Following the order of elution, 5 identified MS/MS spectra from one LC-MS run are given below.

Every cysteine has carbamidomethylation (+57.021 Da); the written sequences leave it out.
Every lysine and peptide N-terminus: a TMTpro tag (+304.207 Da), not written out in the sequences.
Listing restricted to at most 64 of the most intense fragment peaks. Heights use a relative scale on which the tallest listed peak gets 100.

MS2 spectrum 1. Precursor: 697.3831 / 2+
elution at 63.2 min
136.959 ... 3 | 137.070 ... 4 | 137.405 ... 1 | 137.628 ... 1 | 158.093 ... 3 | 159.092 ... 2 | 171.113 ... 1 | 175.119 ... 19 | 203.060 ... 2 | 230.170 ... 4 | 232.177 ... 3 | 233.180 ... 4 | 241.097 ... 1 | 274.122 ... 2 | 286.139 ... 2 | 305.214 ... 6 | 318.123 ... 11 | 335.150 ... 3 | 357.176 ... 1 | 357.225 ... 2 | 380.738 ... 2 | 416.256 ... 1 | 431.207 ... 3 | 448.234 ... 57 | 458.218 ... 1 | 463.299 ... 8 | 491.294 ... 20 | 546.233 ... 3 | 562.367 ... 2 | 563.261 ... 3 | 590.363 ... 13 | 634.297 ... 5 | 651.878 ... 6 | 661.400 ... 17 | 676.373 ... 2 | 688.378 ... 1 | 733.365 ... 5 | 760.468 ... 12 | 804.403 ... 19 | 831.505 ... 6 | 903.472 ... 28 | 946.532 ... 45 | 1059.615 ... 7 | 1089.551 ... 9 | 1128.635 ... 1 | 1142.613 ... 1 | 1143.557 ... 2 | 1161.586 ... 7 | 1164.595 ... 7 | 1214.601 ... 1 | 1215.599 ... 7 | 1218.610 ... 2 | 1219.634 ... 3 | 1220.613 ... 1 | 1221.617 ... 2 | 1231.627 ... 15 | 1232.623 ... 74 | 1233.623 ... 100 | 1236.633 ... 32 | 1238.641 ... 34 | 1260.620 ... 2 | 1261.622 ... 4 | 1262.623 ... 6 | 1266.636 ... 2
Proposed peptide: WVAVADICR
Probability: 99%
Assigned peaks:
136.959 ... 3 [?] | 137.070 ... 4 [?] | 137.405 ... 1 [?] | 137.628 ... 1 [?] | 158.093 ... 3 [y1-NH3] | 159.092 ... 2 [Imm-W] | 171.113 ... 1 [internal VA] | 175.119 ... 19 [y1] | 203.060 ... 2 [?] | 230.170 ... 4 [?] | 232.177 ... 3 [?] | 233.180 ... 4 [?] | 241.097 ... 1 [?] | 274.122 ... 2 [internal IC] | 286.139 ... 2 [internal VAD] | 305.214 ... 6 [whole tag] | 318.123 ... 11 [y2-NH3] | 335.150 ... 3 [y2] | 357.176 ... 1 [internal AVAD] | 357.225 ... 2 [?] | 380.738 ... 2 [?] | 416.256 ... 1 [?] | 431.207 ... 3 [y3-NH3] | 448.234 ... 57 [y3] | 458.218 ... 1 [?] | 463.299 ... 8 [a1] | 491.294 ... 20 [b1] | 546.233 ... 3 [y4-NH3] | 562.367 ... 2 [a2] | 563.261 ... 3 [y4] | 590.363 ... 13 [b2] | 634.297 ... 5 [y5] | 651.878 ... 6 [?] | 661.400 ... 17 [b3] | 676.373 ... 2 [?] | 688.378 ... 1 [p-H2O(2+)] | 733.365 ... 5 [y6] | 760.468 ... 12 [b4] | 804.403 ... 19 [y7] | 831.505 ... 6 [b5] | 903.472 ... 28 [y8] | 946.532 ... 45 [b6] | 1059.615 ... 7 [b7] | 1089.551 ... 9 [?] | 1128.635 ... 1 [?] | 1142.613 ... 1 [?] | 1143.557 ... 2 [?] | 1161.586 ... 7 [?] | 1164.595 ... 7 [?] | 1214.601 ... 1 [?] | 1215.599 ... 7 [?] | 1218.610 ... 2 [?] | 1219.634 ... 3 [?] | 1220.613 ... 1 [?] | 1221.617 ... 2 [?] | 1231.627 ... 15 [?] | 1232.623 ... 74 [?] | 1233.623 ... 100 [?] | 1236.633 ... 32 [?] | 1238.641 ... 34 [?] | 1260.620 ... 2 [?] | 1261.622 ... 4 [?] | 1262.623 ... 6 [?] | 1266.636 ... 2 [?]

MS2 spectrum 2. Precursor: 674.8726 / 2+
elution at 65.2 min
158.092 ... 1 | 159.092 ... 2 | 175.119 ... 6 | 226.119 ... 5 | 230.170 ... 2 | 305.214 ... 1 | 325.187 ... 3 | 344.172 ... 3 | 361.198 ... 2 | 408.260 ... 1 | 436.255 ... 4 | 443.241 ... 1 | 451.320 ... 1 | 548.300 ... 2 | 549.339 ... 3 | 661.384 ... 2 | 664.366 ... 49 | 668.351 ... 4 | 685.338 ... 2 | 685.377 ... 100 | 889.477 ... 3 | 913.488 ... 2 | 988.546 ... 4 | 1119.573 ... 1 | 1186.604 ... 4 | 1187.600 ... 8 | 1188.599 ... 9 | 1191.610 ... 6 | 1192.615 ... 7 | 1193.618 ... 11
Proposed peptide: MLDPQVWR
Probability: 99%
Assigned peaks:
158.092 ... 1 [y1-NH3] | 159.092 ... 2 [Imm-W] | 175.119 ... 6 [y1] | 226.119 ... 5 [internal PQ] | 230.170 ... 2 [?] | 305.214 ... 1 [whole tag] | 325.187 ... 3 [internal PQV] | 344.172 ... 3 [y2-NH3] | 361.198 ... 2 [y2] | 408.260 ... 1 [a1] | 436.255 ... 4 [b1] | 443.241 ... 1 [y3-NH3] | 451.320 ... 1 [?] | 548.300 ... 2 [?] | 549.339 ... 3 [b2] | 661.384 ... 2 [?] | 664.366 ... 49 [b3] | 668.351 ... 4 [y5-NH3] | 685.338 ... 2 [?] | 685.377 ... 100 [y5] | 889.477 ... 3 [b5] | 913.488 ... 2 [y7] | 988.546 ... 4 [b6] | 1119.573 ... 1 [?] | 1186.604 ... 4 [?] | 1187.600 ... 8 [?] | 1188.599 ... 9 [?] | 1191.610 ... 6 [?] | 1192.615 ... 7 [?] | 1193.618 ... 11 [?]

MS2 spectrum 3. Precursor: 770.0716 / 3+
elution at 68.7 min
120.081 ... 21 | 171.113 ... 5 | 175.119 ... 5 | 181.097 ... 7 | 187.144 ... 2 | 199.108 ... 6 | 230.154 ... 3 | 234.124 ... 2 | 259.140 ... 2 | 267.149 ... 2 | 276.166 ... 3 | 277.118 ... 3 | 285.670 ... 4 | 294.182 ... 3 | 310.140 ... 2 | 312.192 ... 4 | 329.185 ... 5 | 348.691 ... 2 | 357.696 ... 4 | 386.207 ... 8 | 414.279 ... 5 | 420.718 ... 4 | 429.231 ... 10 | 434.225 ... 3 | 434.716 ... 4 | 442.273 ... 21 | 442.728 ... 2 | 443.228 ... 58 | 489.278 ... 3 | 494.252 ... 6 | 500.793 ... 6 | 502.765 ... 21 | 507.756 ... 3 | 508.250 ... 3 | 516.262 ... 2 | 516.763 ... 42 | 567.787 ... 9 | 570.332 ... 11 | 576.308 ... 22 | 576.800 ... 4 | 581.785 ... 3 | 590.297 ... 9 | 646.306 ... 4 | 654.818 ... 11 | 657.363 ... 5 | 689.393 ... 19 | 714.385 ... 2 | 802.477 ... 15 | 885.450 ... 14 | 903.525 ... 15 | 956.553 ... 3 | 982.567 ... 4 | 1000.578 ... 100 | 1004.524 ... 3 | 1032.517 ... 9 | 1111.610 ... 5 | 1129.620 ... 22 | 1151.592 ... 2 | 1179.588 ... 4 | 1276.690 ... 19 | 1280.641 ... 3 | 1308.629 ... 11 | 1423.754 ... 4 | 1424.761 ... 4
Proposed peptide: HQSGGNFFEPTLLSNVTR
Probability: 99%
Assigned peaks:
120.081 ... 21 [Imm-F] | 171.113 ... 5 [internal PT-CO] | 175.119 ... 5 [y1] | 181.097 ... 7 [internal PT-H2O] | 187.144 ... 2 [?] | 199.108 ... 6 [internal PT] | 230.154 ... 3 [?] | 234.124 ... 2 [?] | 259.140 ... 2 [y2-NH3] | 267.149 ... 2 [?] | 276.166 ... 3 [y2] | 277.118 ... 3 [internal FE] | 285.670 ... 4 [b2(2+)] | 294.182 ... 3 [internal PTL-H2O] | 310.140 ... 2 [?] | 312.192 ... 4 [internal PTL] | 329.185 ... 5 [b3(2+)] | 348.691 ... 2 [b4-H2O(2+)] | 357.696 ... 4 [b4(2+)] | 386.207 ... 8 [b5(2+)] | 414.279 ... 5 [a1] | 420.718 ... 4 [?] | 429.231 ... 10 [?] | 434.225 ... 3 [b6-H2O(2+)] | 434.716 ... 4 [b6-NH3(2+)] | 442.273 ... 21 [b1] | 442.728 ... 2 [?] | 443.228 ... 58 [b6(2+)] | 489.278 ... 3 [y4] | 494.252 ... 6 [?] | 500.793 ... 6 [y9(2+)] | 502.765 ... 21 [?] | 507.756 ... 3 [b7-H2O(2+)] | 508.250 ... 3 [b7-NH3(2+)] | 516.262 ... 2 [?] | 516.763 ... 42 [b7(2+)] | 567.787 ... 9 [?] | 570.332 ... 11 [b2] | 576.308 ... 22 [y5] | 576.800 ... 4 [?] | 581.785 ... 3 [b8-NH3(2+)] | 590.297 ... 9 [b8(2+)] | 646.306 ... 4 [b9-NH3(2+)] | 654.818 ... 11 [b9(2+)] | 657.363 ... 5 [b3] | 689.393 ... 19 [y6] | 714.385 ... 2 [b4] | 802.477 ... 15 [y7] | 885.450 ... 14 [b6] | 903.525 ... 15 [y8] | 956.553 ... 3 [?] | 982.567 ... 4 [y9-H2O] | 1000.578 ... 100 [y9] | 1004.524 ... 3 [a7] | 1032.517 ... 9 [b7] | 1111.610 ... 5 [y10-H2O] | 1129.620 ... 22 [y10] | 1151.592 ... 2 [a8] | 1179.588 ... 4 [b8] | 1276.690 ... 19 [y11] | 1280.641 ... 3 [a9] | 1308.629 ... 11 [b9] | 1423.754 ... 4 [y12] | 1424.761 ... 4 [y12+i]

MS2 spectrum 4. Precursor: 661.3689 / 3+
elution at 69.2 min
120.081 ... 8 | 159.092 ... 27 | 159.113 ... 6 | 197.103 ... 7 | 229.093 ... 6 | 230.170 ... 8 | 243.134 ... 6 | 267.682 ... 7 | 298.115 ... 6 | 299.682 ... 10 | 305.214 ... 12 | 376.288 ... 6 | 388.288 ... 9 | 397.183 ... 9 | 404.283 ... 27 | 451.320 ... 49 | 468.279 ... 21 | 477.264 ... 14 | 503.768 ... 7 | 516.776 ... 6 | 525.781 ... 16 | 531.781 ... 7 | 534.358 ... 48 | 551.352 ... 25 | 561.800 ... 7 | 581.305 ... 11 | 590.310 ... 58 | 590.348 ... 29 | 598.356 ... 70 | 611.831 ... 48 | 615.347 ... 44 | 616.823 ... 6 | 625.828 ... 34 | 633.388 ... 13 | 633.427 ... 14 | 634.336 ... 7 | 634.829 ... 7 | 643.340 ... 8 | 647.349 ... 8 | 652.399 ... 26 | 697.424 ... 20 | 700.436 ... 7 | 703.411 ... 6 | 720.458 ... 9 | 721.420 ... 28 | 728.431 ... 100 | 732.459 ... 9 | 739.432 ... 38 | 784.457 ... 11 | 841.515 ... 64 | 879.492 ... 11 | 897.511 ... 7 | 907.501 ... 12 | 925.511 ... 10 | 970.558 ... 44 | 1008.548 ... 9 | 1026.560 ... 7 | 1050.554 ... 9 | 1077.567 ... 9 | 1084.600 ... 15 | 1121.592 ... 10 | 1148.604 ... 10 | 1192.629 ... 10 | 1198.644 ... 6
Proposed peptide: YFLLENNSVM(+15.99)K
Probability: 99%
Assigned peaks:
120.081 ... 8 [Imm-F] | 159.092 ... 27 [?] | 159.113 ... 6 [?] | 197.103 ... 7 [?] | 229.093 ... 6 [?] | 230.170 ... 8 [?] | 243.134 ... 6 [?] | 267.682 ... 7 [y2-CH4SO(2+)] | 298.115 ... 6 [?] | 299.682 ... 10 [y2(2+)] | 305.214 ... 12 [whole tag] | 376.288 ... 6 [?] | 388.288 ... 9 [?] | 397.183 ... 9 [?] | 404.283 ... 27 [?] | 451.320 ... 49 [y1] | 468.279 ... 21 [b1] | 477.264 ... 14 [?] | 503.768 ... 7 [?] | 516.776 ... 6 [?] | 525.781 ... 16 [?] | 531.781 ... 7 [?] | 534.358 ... 48 [y2-CH4SO] | 551.352 ... 25 [?] | 561.800 ... 7 [?] | 581.305 ... 11 [?] | 590.310 ... 58 [?] | 590.348 ... 29 [?] | 598.356 ... 70 [y2] | 611.831 ... 48 [?] | 615.347 ... 44 [b2] | 616.823 ... 6 [?] | 625.828 ... 34 [?] | 633.388 ... 13 [?] | 633.427 ... 14 [y3-CH4SO] | 634.336 ... 7 [?] | 634.829 ... 7 [?] | 643.340 ... 8 [?] | 647.349 ... 8 [?] | 652.399 ... 26 [?] | 697.424 ... 20 [y3] | 700.436 ... 7 [a3] | 703.411 ... 6 [?] | 720.458 ... 9 [y4-CH4SO] | 721.420 ... 28 [?] | 728.431 ... 100 [b3] | 732.459 ... 9 [?] | 739.432 ... 38 [?] | 784.457 ... 11 [y4] | 841.515 ... 64 [b4] | 879.492 ... 11 [?] | 897.511 ... 7 [?] | 907.501 ... 12 [?] | 925.511 ... 10 [?] | 970.558 ... 44 [b5] | 1008.548 ... 9 [?] | 1026.560 ... 7 [?] | 1050.554 ... 9 [?] | 1077.567 ... 9 [?] | 1084.600 ... 15 [b6] | 1121.592 ... 10 [?] | 1148.604 ... 10 [?] | 1192.629 ... 10 [?] | 1198.644 ... 6 [b7]

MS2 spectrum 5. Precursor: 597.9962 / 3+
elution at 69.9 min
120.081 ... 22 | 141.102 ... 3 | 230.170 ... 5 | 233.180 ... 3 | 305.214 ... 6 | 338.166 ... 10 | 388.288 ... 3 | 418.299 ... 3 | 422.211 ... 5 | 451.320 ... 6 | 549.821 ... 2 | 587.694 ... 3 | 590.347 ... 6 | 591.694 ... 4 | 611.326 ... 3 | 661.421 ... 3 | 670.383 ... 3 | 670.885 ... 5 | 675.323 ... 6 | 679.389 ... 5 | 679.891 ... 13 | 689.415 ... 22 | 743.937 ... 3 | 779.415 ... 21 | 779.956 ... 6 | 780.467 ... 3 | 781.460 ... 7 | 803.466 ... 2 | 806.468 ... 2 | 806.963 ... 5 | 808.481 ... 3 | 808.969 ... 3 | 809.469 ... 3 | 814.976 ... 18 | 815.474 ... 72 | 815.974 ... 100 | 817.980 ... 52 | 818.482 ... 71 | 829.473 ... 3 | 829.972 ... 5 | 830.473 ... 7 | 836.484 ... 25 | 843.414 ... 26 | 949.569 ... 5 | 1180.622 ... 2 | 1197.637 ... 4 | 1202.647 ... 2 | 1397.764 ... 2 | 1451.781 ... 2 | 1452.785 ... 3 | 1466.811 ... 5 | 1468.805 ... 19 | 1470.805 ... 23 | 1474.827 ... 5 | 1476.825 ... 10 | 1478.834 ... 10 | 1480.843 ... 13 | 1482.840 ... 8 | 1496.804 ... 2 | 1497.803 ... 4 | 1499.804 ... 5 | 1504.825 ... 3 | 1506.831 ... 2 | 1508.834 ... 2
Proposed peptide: DLGVFIPAPM(+15.99)AQGR
Probability: 90%
Assigned peaks:
120.081 ... 22 [Imm-F] | 141.102 ... 3 [?] | 230.170 ... 5 [?] | 233.180 ... 3 [?] | 305.214 ... 6 [whole tag] | 338.166 ... 10 [y6(2+)] | 388.288 ... 3 [?] | 418.299 ... 3 [?] | 422.211 ... 5 [y8(2+)] | 451.320 ... 6 [?] | 549.821 ... 2 [?] | 587.694 ... 3 [?] | 590.347 ... 6 [b3] | 591.694 ... 4 [?] | 611.326 ... 3 [y6-CH4SO] | 661.421 ... 3 [a4] | 670.383 ... 3 [?] | 670.885 ... 5 [?] | 675.323 ... 6 [y6] | 679.389 ... 5 [?] | 679.891 ... 13 [?] | 689.415 ... 22 [b4] | 743.937 ... 3 [?] | 779.415 ... 21 [y8-CH4SO] | 779.956 ... 6 [?] | 780.467 ... 3 [?] | 781.460 ... 7 [?] | 803.466 ... 2 [?] | 806.468 ... 2 [?] | 806.963 ... 5 [?] | 808.481 ... 3 [?] | 808.969 ... 3 [?] | 809.469 ... 3 [?] | 814.976 ... 18 [?] | 815.474 ... 72 [?] | 815.974 ... 100 [?] | 817.980 ... 52 [?] | 818.482 ... 71 [?] | 829.473 ... 3 [?] | 829.972 ... 5 [?] | 830.473 ... 7 [?] | 836.484 ... 25 [b5] | 843.414 ... 26 [y8] | 949.569 ... 5 [b6] | 1180.622 ... 2 [?] | 1197.637 ... 4 [?] | 1202.647 ... 2 [?] | 1397.764 ... 2 [?] | 1451.781 ... 2 [?] | 1452.785 ... 3 [?] | 1466.811 ... 5 [?] | 1468.805 ... 19 [?] | 1470.805 ... 23 [?] | 1474.827 ... 5 [?] | 1476.825 ... 10 [?] | 1478.834 ... 10 [?] | 1480.843 ... 13 [?] | 1482.840 ... 8 [?] | 1496.804 ... 2 [?] | 1497.803 ... 4 [?] | 1499.804 ... 5 [?] | 1504.825 ... 3 [?] | 1506.831 ... 2 [?] | 1508.834 ... 2 [?]

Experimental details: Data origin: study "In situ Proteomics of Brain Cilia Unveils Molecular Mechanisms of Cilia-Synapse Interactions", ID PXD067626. The material is from Mus musculus. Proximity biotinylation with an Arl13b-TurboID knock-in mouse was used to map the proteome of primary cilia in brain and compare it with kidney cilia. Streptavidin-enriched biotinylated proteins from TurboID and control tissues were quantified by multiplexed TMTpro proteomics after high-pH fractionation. The sample: extract: streptavidin-enriched biotinylated proteins; fraction: fraction 9. Proteolysis: trypsin. The data were collected using HCD fragmentation.